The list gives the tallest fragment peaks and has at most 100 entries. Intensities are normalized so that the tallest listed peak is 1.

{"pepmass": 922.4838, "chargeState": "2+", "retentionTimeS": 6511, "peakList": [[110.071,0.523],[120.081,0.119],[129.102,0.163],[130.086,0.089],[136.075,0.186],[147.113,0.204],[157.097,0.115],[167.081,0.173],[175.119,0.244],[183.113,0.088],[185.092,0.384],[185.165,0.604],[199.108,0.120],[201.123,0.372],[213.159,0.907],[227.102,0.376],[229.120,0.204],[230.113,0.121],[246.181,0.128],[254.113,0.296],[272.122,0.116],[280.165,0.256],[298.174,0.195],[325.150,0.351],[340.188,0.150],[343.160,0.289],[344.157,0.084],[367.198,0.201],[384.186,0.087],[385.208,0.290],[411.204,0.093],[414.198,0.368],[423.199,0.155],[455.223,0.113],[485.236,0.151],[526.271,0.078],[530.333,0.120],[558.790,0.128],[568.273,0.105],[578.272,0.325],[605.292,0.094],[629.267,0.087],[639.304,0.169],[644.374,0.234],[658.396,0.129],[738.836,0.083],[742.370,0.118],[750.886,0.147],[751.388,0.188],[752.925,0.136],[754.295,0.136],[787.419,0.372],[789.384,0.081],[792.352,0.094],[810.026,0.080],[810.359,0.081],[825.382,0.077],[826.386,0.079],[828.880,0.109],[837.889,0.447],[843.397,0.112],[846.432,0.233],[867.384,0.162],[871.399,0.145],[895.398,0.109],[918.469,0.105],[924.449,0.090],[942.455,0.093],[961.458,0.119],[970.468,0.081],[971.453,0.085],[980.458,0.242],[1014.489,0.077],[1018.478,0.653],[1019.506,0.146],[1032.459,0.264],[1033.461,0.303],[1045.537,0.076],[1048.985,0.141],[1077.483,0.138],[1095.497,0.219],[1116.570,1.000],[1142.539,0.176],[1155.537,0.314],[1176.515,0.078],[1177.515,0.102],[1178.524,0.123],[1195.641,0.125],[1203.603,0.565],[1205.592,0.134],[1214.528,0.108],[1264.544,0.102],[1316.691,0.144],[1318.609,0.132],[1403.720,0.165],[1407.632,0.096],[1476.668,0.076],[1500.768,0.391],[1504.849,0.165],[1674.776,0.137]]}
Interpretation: VLMPSLSPTMEQGNIVK
How sure: 0.99
Mods: none
Formula: C80H138N20O25S2
Calculated mass: 1842.9583 Da
Error: -2.9 ppm
Matched intensity: 30%
Bond coverage: 10 of 16
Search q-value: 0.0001
Protein: Pyruvate dehydrogenase protein X component, mitochondrial (Pdhx, Q8BKZ9)
Residues: 59-75
Order not shown by the fragments: V1-L2, P8-T9, M10-Q12, G13-I15
Identified fragments: 129.102 -> y1-H2O+ | 130.086 -> y1-NH3+ | 147.113 -> y1+ | 185.165 -> a2+ | 213.159 -> b2+ | 246.181 -> y2+ | 280.165 -> int. PSL-H2O | 298.174 -> int. PSL | 385.208 -> int. PSLS | 530.333 -> y5+ | 558.790 -> y10++ | 742.370 -> y14-NH3++ | 750.886 -> y14++ | 751.388 -> y14++ 13C | 918.469 -> y8+ | 1116.570 -> y10+ | 1203.603 -> y11+ | 1316.691 -> y12+ | 1403.720 -> y13+ | 1500.768 -> y14+

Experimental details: Taxon: Mus musculus. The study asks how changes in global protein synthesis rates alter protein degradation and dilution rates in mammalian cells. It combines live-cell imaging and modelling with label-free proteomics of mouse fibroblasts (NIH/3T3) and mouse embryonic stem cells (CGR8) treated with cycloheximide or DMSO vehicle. The digesting enzyme was trypsin. Spectra were acquired by HCD fragmentation; the instrument was Orbitrap Exploris 480.